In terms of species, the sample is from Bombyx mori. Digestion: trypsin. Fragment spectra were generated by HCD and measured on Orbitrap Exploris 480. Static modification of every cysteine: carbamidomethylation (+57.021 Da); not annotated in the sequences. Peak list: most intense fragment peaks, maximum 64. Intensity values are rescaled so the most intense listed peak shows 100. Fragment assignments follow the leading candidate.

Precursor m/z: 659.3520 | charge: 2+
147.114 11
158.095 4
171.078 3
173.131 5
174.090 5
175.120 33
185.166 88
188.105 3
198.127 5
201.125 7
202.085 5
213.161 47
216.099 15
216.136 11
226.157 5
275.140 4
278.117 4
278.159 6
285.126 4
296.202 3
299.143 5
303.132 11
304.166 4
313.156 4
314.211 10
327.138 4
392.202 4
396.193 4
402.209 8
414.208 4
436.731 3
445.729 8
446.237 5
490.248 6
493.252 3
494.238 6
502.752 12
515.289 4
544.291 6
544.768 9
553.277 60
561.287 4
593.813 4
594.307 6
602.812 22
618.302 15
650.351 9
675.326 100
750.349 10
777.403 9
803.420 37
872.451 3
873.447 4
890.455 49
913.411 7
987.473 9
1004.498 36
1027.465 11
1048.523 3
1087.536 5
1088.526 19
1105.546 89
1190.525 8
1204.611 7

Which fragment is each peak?
175.120 = y1 +R; 304.166 = y2 +E; 490.248 = y3 +W; 561.287 = y4 +A; 618.302 = y5 +G; 675.326 = y6 +G; 803.420 = y7 +K; 402.209 = y7++; 890.455 = y8 +S; 445.729 = y8++; 1004.498 = y9 +N; 502.752 = y9++; 1105.546 = y10 +T; 553.277 = y10++; 1204.611 = y11 +V; 602.812 = y11++; 213.161 = b2 +IV; 314.211 = b3 +T; 515.289 = b5 +NS; 158.095 = y1-NH3; 872.451 = y8-H2O; 436.731 = y8-H2O++; 987.473 = y9-NH3; 494.238 = y9-NH3++; 1087.536 = y10-H2O; 1088.526 = y10-NH3; 544.768 = y10-NH3++; 593.813 = y11-H2O++; 594.307 = y11-NH3++; 296.202 = b3-H2O; 185.166 = a2; 650.351 = p-H2O++; 173.131 = internal VT-CO; 174.090 = internal NS-CO; 188.105 = internal TN-CO; 198.127 = internal SK-H2O; 201.125 = internal VT; 202.085 = internal NS; 216.099 = internal TN; 216.136 = internal SK; 303.132 = internal TNS

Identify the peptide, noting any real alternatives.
{"IVTNSKGGAWER": "very high, 99%"}
Probably co-isolated: KYNYGAETNMK, 2+, precursor 659.81. Ions: 147.114 = y1; 392.202 = y3; 750.349 = y7; 913.411 = y8; 1027.465 = y9; 1190.525 = y10